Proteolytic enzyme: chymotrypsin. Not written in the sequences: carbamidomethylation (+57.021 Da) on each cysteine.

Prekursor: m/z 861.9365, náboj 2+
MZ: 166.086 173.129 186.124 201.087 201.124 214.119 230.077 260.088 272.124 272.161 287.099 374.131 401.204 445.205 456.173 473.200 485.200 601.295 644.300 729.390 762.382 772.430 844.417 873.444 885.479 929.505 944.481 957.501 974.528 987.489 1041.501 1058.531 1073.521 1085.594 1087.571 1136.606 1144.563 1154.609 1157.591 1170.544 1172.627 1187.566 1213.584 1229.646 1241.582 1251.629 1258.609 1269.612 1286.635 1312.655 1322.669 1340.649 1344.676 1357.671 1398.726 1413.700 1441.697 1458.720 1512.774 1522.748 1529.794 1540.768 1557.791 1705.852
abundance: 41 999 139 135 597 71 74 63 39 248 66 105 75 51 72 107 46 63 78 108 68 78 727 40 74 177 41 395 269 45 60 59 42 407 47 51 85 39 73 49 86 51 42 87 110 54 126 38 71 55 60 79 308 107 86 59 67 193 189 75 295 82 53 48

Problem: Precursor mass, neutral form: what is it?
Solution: 1721.858 Da, which is the difference m/z − 1.00728 multiplied by 2.

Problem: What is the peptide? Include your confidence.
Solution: SLAEATRDIKSGDNVF
Probability correct: 99%

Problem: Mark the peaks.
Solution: {"y1": 166.086, "a2": 173.129, "internal NV-CO": 186.124, "internal AE": 201.087, "b2": 201.124, "internal NV": 214.119, "internal DN": 230.077, "internal SGD": 260.088, "internal AEA": 272.124, "b3": 272.161, "internal GDN": 287.099, "internal SGDN": 374.131, "b4": 401.204, "b7": 729.390, "b8": 844.417, "a9": 929.505, "b9": 957.501, "b10": 1085.594, "b11-H2O": 1154.609, "b11": 1172.627, "b12": 1229.646, "y11": 1251.629, "y12": 1322.669, "b13": 1344.676, "b14-NH3": 1441.697, "b14": 1458.720, "y14": 1522.748, "a15": 1529.794, "b15-NH3": 1540.768, "b15": 1557.791}

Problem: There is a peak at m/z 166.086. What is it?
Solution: m/z 166.086 corresponds to y1, i.e. the last residue (F), charge 1+.

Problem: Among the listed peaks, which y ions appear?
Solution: y1, y11, y12 and y14.

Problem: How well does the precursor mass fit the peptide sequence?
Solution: By calculation the m/z is 861.9365, which means an error of 0.0 ppm.

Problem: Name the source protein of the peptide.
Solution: Acetyl-CoA hydrolase (acer-1, Q18599), residues 42 to 57.